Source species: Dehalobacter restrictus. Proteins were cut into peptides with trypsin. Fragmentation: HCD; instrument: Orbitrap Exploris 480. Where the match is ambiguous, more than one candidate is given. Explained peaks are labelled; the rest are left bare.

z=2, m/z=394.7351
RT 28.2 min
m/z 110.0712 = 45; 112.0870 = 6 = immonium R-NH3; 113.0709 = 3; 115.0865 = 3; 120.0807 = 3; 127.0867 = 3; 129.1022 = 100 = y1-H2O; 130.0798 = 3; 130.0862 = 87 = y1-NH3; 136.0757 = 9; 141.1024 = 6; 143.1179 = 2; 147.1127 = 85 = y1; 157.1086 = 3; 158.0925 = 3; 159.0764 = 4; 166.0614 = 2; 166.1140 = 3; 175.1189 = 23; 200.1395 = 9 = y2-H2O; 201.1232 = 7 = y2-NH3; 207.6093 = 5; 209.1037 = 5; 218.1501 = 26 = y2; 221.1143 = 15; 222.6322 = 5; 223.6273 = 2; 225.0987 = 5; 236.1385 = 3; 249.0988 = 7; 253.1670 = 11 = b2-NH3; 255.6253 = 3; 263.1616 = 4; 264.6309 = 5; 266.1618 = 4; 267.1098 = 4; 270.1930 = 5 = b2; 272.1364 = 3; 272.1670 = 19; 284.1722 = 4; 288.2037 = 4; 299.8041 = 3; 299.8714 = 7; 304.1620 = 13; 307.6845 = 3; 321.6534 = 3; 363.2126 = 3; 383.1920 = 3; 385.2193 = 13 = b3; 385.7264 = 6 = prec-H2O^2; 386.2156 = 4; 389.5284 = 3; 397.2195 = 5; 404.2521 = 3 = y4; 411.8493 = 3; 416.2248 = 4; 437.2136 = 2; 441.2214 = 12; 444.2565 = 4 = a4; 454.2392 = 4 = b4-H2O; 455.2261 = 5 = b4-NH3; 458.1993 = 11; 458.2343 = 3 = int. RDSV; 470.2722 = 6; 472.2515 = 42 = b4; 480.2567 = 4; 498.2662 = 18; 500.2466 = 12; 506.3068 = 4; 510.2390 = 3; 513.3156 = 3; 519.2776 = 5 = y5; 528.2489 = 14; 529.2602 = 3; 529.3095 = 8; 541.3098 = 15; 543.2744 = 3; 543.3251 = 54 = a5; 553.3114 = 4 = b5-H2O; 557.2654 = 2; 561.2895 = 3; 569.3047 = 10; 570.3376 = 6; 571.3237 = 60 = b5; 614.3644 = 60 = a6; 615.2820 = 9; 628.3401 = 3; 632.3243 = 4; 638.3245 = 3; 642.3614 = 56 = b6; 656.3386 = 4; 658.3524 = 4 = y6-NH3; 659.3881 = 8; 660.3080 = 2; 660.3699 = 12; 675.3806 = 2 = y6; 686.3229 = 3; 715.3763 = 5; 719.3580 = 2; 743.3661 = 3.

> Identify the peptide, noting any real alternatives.
* IRDSVAK: almost certain